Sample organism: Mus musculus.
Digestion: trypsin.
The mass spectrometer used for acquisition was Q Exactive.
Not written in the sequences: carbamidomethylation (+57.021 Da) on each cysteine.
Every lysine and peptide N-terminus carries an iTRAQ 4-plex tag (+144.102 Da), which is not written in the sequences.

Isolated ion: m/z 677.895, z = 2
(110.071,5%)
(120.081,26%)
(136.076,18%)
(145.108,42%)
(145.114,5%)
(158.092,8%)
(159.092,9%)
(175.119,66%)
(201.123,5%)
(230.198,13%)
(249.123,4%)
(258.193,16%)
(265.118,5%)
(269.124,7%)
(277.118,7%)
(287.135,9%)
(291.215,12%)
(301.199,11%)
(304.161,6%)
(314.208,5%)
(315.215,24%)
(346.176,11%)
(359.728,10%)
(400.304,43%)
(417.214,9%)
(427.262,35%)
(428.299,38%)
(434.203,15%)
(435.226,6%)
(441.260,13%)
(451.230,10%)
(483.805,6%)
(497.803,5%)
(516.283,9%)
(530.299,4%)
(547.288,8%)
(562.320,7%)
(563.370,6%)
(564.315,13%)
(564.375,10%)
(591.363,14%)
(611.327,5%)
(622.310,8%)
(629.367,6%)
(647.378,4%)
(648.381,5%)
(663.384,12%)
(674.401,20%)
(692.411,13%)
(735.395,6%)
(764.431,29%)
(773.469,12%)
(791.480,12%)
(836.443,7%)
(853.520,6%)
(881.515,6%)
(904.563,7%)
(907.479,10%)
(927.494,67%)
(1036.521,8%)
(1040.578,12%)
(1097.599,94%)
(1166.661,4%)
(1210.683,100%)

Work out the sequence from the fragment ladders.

From precursor m/z 677.895 and charge 2+, the neutral mass comes to 1353.775 Da.

Stepping through the y ions from the C-terminus, beginning from water plus a proton (19.018):
y1 175.119: +156.101 = R
y2 304.161: +129.042 = E
y3 451.230: +147.069 = F
y4 564.315: +113.085 = L/I
y5 663.384: +99.069 = V
y6 764.431: +101.047 = T
y7 927.494: +163.063 = Y
y8 1040.578: +113.084 = L/I
y9 1097.599: +57.021 = G
What remains between the final y ion and the whole peptide (MH+)? 257.18 = L/I with the terminal +144.10

b series, N-terminal residue first, counted from a proton (1.007):
b1 258.193: +257.186 = L/I with the terminal +144.10
b2 315.215: +57.022 = G
b3 428.299: +113.084 = L/I
b4 591.363: +163.064 = Y
b5 692.411: +101.048 = T
b6 791.480: +99.069 = V
b7 904.563: +113.083 = L/I
Subtract the last b ion from the whole peptide (MH+, less water): 432.21 = a mass that would fit C(+57.02) + K(+144.10)

Result: LGIYTVLFER, 1353.778 Da (calculated). The steps do not tell L from I, so the letters chosen there are not shown by the ladders.

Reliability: almost certain
Peak labels:
imm(F): 120.081
imm(Y): 136.076
cleaved tag: 145.108
y(1)-17: 158.092
y(1): 175.119
int TV: 201.123
a(1): 230.198
int FE-28: 249.123
b(1): 258.193
int YT: 265.118
int FE: 277.118
y(2)-17: 287.135
y(2): 304.161
int TVL: 314.208
b(2): 315.215
a(3): 400.304
b(3): 428.299
y(3)-17: 434.203
int GIYT: 435.226
y(3): 451.230
y(4)-17: 547.288
a(4): 563.370
y(4): 564.315
b(4): 591.363
y(5): 663.384
b(5)-18: 674.401
b(5): 692.411
y(6): 764.431
b(6)-18: 773.469
b(6): 791.480
b(7): 904.563
y(7): 927.494
y(8): 1040.578
y(9): 1097.599